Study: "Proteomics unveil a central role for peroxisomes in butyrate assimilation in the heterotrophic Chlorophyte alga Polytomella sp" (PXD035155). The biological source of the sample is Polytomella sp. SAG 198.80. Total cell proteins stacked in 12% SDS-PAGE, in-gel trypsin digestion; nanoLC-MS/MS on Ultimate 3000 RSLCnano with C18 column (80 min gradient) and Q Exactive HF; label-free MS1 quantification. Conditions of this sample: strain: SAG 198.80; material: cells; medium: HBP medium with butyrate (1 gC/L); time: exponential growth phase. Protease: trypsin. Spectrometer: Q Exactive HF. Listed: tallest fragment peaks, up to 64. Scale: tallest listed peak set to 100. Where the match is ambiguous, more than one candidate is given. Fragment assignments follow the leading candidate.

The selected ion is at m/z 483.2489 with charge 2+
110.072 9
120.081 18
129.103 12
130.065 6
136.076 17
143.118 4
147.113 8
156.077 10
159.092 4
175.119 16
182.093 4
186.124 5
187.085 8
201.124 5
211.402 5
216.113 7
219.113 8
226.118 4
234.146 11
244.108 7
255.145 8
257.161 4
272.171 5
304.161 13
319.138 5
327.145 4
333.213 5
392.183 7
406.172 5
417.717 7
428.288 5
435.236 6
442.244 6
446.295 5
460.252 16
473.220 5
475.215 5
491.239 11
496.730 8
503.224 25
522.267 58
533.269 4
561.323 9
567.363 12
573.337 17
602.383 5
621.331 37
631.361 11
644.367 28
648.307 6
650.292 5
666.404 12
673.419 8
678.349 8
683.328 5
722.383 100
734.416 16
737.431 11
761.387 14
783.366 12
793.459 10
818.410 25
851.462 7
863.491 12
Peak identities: y1 (175.119); y2 (272.171); y3 (435.236); y4 (522.267); y5 (621.331); y6 (722.383); b2 (244.108); y2-NH3 (255.145); b3-H2O (327.145); a2 (216.113); imm. Y (136.076); imm. W (159.092)
First choice: GWTVSYPR
Assignment confidence: strong
Modified residues: none; Calculated mass: 964.4767 Da; Intensity explained: 36%; Bond coverage: 6 of 7; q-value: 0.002; Measured neutral mass: 964.483 Da